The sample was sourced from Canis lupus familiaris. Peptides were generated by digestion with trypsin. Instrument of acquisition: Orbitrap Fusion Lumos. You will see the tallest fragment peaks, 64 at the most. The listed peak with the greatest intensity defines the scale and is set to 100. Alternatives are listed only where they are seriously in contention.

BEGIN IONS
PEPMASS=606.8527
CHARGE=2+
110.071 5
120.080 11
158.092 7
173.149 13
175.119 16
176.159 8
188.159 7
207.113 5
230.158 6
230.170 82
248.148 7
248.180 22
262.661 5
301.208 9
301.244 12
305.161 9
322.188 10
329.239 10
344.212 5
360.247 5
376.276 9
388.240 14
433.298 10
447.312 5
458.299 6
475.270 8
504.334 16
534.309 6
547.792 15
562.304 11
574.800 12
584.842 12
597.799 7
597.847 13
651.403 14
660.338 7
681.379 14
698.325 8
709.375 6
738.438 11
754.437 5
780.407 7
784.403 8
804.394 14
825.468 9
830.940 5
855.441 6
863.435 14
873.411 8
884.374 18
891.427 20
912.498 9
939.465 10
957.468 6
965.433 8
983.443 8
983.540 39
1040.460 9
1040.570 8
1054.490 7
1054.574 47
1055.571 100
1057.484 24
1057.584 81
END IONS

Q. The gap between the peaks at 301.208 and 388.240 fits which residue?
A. Measured gap 87.032 versus residue mass 87.032: a match to serine (S).

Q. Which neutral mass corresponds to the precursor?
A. Using (m/z − 1.00728) × 2, the mass is 1211.691 Da.

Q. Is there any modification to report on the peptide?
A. Yes, report a TMT 6/10/11-plex tag on the N-terminus and a TMT 6/10/11-plex tag on K7.

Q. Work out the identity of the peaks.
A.
- 120.080: immonium F
- 230.170: whole tag
- 301.208: b1
- 360.247: a2
- 376.276: y1
- 388.240: b2
- 475.270: b3
- 504.334: y2
- 534.309: a4
- 562.304: b4
- 597.847: parent-H2O^2
- 651.403: y3
- 681.379: a5
- 709.375: b5
- 738.438: y4
- 825.468: y5
- 912.498: y6

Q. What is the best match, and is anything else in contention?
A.
- [TMT6plex]-ASSSFQK[TMT6plex] (0.99)

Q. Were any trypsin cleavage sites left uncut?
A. None present.